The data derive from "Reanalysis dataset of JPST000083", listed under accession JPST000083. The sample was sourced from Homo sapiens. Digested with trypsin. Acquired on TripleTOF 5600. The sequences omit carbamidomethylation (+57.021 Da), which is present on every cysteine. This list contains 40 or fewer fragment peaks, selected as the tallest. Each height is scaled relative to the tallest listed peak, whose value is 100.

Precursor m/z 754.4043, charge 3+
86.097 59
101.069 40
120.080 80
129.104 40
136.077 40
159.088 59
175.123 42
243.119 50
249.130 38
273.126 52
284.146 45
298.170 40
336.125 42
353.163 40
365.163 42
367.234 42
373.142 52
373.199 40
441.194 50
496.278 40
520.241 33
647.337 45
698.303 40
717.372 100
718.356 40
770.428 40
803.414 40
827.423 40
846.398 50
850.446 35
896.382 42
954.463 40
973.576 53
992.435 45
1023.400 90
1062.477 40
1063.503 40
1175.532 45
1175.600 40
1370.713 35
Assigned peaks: y6 = 717.372, y7 = 846.398, y9 = 1062.477, y12²⁺ = 718.356, b9 = 973.576, y14-H2O²⁺ = 803.414, immonium L/I = 86.097, immonium F = 120.080, immonium W = 159.088
Peptide candidates:
1. IKLPSVTSFILDTEAVAWDR (90%)
PTMs: none
Monoisotopic mass: 2260.2103 Da
Bond coverage: 5 of 19
Protein match: DNA ligase 1 (LIG1, P18858)
Observed mass: 2260.191 Da